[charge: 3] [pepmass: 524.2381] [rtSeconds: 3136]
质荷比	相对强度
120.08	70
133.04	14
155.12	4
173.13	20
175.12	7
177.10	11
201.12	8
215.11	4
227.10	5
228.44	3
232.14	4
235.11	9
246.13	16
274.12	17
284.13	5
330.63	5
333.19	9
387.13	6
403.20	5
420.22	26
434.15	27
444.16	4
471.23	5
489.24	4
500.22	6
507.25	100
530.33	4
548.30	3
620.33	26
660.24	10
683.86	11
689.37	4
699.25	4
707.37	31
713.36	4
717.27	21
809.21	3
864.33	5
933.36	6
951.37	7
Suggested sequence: C[Carbamidomethyl]LC[Carbamidomethyl]PEGFSLSSTGR
Posterior probability: 0.99
Cleavages seen: 11 of 13; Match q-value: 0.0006; From protein: Fibrillin-1 (Fbn1, A6HPX0); Protein positions: 2039-2052; Neutral mass: 1569.692 Da; Order taken from the database: C1-L2, P4-E5
Assignments:
175.12 → y1
232.14 → y2
333.19 → y3
420.22 → y4
507.25 → y5
620.33 → y6
707.37 → y7
274.12 → b2
434.15 → b3
660.24 → b5
717.27 → b6
864.33 → b7
951.37 → b8
215.11 → y2-NH3
403.20 → y4-NH3
489.24 → y5-H2O
699.25 → b6-H2O
933.36 → b8-H2O
133.04 → a1
246.13 → a2
173.13 → internal SL-CO
201.12 → internal SL
227.10 → internal PE
235.11 → internal FS
284.13 → internal PEG
387.13 → internal C[Carbamidomethyl]PE
444.16 → internal C[Carbamidomethyl]PEG
500.22 → internal LC[Carbamidomethyl]PE
120.08 → immonium F

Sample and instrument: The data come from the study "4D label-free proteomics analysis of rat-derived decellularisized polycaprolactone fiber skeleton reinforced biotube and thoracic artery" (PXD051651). Sample source (organism): Rattus norvegicus. Conditions of this sample: material: decellularized polycaprolactone fiber reinforced biotube. Peptides were generated by digestion with trypsin. Fragmentation by HCD; spectra measured on Orbitrap Fusion.